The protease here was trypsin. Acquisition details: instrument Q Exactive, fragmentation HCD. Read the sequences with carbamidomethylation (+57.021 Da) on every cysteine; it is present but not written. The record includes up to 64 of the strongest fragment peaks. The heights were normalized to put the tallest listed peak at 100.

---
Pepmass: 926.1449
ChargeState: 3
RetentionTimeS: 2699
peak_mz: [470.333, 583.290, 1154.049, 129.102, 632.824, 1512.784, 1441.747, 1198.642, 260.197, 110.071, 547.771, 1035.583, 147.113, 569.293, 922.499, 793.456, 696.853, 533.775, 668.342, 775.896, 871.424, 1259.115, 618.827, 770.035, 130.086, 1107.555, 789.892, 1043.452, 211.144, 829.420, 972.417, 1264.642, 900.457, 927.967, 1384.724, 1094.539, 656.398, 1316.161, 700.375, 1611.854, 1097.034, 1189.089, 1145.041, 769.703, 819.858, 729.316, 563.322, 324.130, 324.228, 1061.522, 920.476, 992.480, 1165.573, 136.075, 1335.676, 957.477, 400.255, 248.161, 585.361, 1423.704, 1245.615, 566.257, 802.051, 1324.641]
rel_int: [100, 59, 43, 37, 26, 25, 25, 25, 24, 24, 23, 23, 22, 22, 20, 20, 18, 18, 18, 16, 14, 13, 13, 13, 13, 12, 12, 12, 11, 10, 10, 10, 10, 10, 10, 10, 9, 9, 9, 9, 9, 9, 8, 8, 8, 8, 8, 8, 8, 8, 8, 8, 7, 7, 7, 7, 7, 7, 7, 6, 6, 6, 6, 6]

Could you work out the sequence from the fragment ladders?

The precursor is at m/z 926.1449, its charge is 3+, and its neutral mass is 2775.413 Da.

The y ladder begins at 19.018 (water plus a proton) and is read from the C-terminus:
y1 147.113: +128.095 = K
y2 260.197: +113.084 = L/I
y4 470.333: +210.136 = perhaps L/I + P (order unknown)
y5 585.361: +115.028 = D
y6 656.398: +71.037 = A
y7 793.456: +137.058 = H
y8 922.499: +129.043 = E
y9 1035.583: +113.084 = L/I
y10 1198.642: +163.059 = Y
y11 1384.724: +186.082 = W
y12 1441.747: +57.023 = G
y13 1512.784: +71.037 = A
y14 1611.854: +99.070 = V
Whole peptide (MH+) minus the last y ion: 1164.57 = a gap that this step does not resolve

b ions in order from the N-terminus, measured from a proton (1.007):
b? 400.255: +399.248 = a gap that this step does not resolve
b? 563.322: +163.067 = Y
b? 700.375: +137.053 = H
b? 829.420: +129.045 = E
b? 900.457: +71.037 = A
b? 957.477: +57.020 = G
b? 1094.539: +137.062 = H
b? 1165.573: +71.034 = A
b? 1264.642: +99.069 = V
b? 1335.676: +71.034 = A

Sequence with mass gaps: <399.248>YHEAGHAVAGWYLEHAD<210.136>LK. L is written for L/I.

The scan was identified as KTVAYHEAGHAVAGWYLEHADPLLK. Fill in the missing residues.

- KTVA: calculated 399.248, observed 399.248
- PL: calculated 210.137, observed 210.136
Its calculated mass is 2775.413 Da, and the precursor gives 2775.413.

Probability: 99%
Assigned peaks:
imm. H 110.071
y(1)-18 129.102
y(1)-17 130.086
imm. Y 136.075
y(1) 147.113
int. PL 211.144
y(2) 260.197
int. HAD 324.130
int. PLL 324.228
b(4) 400.255
y(4) 470.333
b(10)(2+) 547.771
b(5) 563.322
b(11)(2+) 583.290
y(5) 585.361
b(12)(2+) 632.824
y(6) 656.398
b(13)(2+) 668.342
b(14)(2+) 696.853
b(6) 700.375
b(15)(2+) 789.892
y(7) 793.456
b(7) 829.420
b(16)(2+) 871.424
b(8) 900.457
precursor-17(3+) 920.476
y(8) 922.499
b(17)(2+) 927.967
b(9) 957.477
b(18)(2+) 992.480
y(9) 1035.583
b(10) 1094.539
y(20)(2+) 1107.555
b(21)-18(2+) 1145.041
b(21)(2+) 1154.049
b(11) 1165.573
y(21)(2+) 1189.089
y(10) 1198.642
b(23)(2+) 1259.115
b(12) 1264.642
y(24)-17(2+) 1316.161
b(13) 1335.676
y(11) 1384.724
y(12) 1441.747
y(13) 1512.784
y(14) 1611.854